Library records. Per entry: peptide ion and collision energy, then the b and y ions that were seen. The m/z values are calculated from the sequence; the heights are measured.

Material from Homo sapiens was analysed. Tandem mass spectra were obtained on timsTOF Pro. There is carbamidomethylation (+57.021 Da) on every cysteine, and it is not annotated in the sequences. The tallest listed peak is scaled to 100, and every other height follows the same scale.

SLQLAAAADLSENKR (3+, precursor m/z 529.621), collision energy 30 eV
mz: 329.18 relInt: 9 ann: b3
mz: 466.74 relInt: 100 ann: y8^2
mz: 502.26 relInt: 39 ann: y9^2
mz: 546.30 relInt: 60 ann: y4
mz: 633.33 relInt: 84 ann: y5
mz: 693.87 relInt: 35 ann: y13^2
mz: 746.42 relInt: 25 ann: y6
mz: 750.41 relInt: 66 ann: y14^2
mz: 861.44 relInt: 41 ann: y7
mz: 932.48 relInt: 25 ann: y8

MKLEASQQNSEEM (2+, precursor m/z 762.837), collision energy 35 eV
mz: 260.14 relInt: 100 ann: b2
mz: 373.23 relInt: 71 ann: b3
mz: 408.14 relInt: 74 ann: y3
mz: 495.18 relInt: 50 ann: y4
mz: 502.27 relInt: 71 ann: b4
mz: 573.31 relInt: 93 ann: b5
mz: 609.22 relInt: 28 ann: y5
mz: 660.34 relInt: 86 ann: b6
mz: 737.28 relInt: 42 ann: y6
mz: 788.40 relInt: 35 ann: b7
mz: 865.34 relInt: 54 ann: y7
mz: 916.46 relInt: 9 ann: b8
mz: 952.37 relInt: 26 ann: y8
mz: 1023.40 relInt: 33 ann: y9
mz: 1030.50 relInt: 24 ann: b9
mz: 1117.53 relInt: 41 ann: b10
mz: 1152.45 relInt: 49 ann: y10

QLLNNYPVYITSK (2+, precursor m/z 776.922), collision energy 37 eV
mz: 335.19 relInt: 100 ann: y3
mz: 355.23 relInt: 46 ann: b3
mz: 448.28 relInt: 53 ann: y4
mz: 469.28 relInt: 37 ann: b4
mz: 583.32 relInt: 29 ann: b5
mz: 611.34 relInt: 98 ann: y5
mz: 710.41 relInt: 32 ann: y6
mz: 746.38 relInt: 53 ann: b6
mz: 807.46 relInt: 40 ann: y7
mz: 970.52 relInt: 5 ann: y8
mz: 1084.57 relInt: 5 ann: y9
mz: 1198.61 relInt: 11 ann: y10
mz: 1311.69 relInt: 34 ann: y11